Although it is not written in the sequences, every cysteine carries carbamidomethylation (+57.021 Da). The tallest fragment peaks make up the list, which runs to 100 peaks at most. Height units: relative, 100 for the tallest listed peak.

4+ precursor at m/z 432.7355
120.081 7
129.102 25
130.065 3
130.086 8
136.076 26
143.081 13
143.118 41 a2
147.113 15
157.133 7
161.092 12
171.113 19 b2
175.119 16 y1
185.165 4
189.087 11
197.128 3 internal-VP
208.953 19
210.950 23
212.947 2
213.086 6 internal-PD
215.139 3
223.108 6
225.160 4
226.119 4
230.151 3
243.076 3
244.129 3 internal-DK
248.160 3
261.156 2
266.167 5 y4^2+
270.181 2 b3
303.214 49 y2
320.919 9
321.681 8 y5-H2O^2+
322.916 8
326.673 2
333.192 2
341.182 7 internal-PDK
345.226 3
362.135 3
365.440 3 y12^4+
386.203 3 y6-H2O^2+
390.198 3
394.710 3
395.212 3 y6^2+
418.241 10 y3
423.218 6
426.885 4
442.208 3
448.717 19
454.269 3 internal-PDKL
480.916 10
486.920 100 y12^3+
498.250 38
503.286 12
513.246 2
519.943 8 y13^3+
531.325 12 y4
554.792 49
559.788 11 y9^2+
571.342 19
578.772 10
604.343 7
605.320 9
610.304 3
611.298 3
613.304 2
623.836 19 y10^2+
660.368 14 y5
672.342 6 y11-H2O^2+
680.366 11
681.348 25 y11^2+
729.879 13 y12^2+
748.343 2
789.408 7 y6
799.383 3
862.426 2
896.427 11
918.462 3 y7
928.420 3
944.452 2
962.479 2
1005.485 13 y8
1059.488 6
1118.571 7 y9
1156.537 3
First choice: GLVPDKLSEEELDKR
Conf.: secure, 99%
Modified residues: none | Calculated mass: 1726.9101 Da | Backbone bonds with an ion: 13 of 14 | Precursor neutral mass: 1726.913 Da | Stretches of unproven order: G1-L2

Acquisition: Proteins were digested with trypsin. Instrument = Q Exactive; fragmentation = HCD.